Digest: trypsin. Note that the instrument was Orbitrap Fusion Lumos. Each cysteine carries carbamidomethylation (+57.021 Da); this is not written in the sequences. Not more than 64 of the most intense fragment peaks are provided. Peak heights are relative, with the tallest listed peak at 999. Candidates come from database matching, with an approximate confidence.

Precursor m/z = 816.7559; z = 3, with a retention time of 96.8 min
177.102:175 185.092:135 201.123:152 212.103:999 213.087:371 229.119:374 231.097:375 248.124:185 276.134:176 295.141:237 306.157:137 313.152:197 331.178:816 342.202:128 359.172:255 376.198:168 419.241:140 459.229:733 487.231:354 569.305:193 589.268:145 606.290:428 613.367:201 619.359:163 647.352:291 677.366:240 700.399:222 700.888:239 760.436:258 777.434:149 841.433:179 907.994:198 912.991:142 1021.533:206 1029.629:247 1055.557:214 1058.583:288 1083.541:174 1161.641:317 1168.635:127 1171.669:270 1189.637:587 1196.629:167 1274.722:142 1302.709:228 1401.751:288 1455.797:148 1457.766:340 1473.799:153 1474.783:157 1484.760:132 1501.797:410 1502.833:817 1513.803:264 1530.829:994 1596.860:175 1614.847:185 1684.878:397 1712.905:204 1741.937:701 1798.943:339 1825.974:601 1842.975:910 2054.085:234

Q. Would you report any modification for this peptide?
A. Negative.

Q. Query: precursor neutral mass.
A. 2447.246 Da, from (m/z − 1.00728) × 3.

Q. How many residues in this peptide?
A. Number of residues: 23.

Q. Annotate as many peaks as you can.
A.
| m/z | ion |
|---|---|
| 248.124 | y2 +QT |
| 606.290 | y6 |
| 229.119 | b2 +ID |
| 342.202 | b3 +L |
| 647.352 | b6 +PAH |
| 760.436 | b7 +L |
| 1029.629 | b9 +IR |
| 700.399 | b12²⁺ +PIC |
| 1530.829 | b13 +M |
| 1741.937 | b16 +PGG |
| 1842.975 | b17 +T |
| 2054.085 | b20 +PGG |
| 231.097 | y2-NH3 |
| 589.268 | y6-NH3 |
| 1513.803 | b13-NH3 |
| 912.991 | b17-H2O²⁺ |
| 201.123 | a2 |
| 619.359 | a6 |
| 1502.833 | a13 |
| 212.103 | int. PGG |
| 306.157 | int. PAH |
| 313.152 | int. PGGT |
| 359.172 | int. PGGF |
| 419.241 | int. LPAH |
| 487.231 | int. PGGFQ |

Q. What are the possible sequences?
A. IDLPAHLIRPICMPGGTPGGFQT
Confidence: almost certain